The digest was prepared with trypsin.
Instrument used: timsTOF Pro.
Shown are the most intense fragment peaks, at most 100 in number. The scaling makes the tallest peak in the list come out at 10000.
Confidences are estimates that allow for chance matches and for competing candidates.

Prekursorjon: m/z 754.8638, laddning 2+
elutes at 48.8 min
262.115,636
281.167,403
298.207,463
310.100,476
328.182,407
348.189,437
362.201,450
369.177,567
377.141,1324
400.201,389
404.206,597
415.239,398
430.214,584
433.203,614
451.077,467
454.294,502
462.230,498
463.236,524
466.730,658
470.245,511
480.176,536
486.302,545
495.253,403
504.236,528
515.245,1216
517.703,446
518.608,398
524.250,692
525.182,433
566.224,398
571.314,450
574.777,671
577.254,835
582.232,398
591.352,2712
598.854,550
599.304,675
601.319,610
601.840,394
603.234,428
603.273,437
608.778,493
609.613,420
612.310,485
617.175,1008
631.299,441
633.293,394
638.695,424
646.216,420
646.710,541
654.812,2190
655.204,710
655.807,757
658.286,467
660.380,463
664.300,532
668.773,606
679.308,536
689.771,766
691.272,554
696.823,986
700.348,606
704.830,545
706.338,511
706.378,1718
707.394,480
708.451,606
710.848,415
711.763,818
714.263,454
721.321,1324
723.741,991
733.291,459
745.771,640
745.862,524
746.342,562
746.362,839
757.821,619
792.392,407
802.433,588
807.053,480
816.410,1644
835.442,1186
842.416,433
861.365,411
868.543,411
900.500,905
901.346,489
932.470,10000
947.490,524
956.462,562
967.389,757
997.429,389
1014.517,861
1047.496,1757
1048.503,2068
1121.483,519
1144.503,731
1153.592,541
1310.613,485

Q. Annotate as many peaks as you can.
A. {"y5": 591.352, "y6": 706.378, "y8": 932.470, "y8++": 466.730, "y9": 1047.496, "y9++": 524.250, "y11++": 654.812, "b3": 348.189, "b4": 462.230, "b5": 577.254, "y9-H2O++": 515.245, "y10-NH3": 1144.503, "b8-NH3": 901.346, "precursor-H2O++": 745.862, "precursor-NH3++": 746.362, "FND internal": 377.141, "DAVF internal": 433.203, "y9 isotope": 1048.503}

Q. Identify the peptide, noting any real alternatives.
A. TVFNDPEDAVFVR
Chance of being right: 0.99
Other contenders: none in contention

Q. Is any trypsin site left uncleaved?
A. There are none.

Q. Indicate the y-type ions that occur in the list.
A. y5, y6, y8, y9 and y11.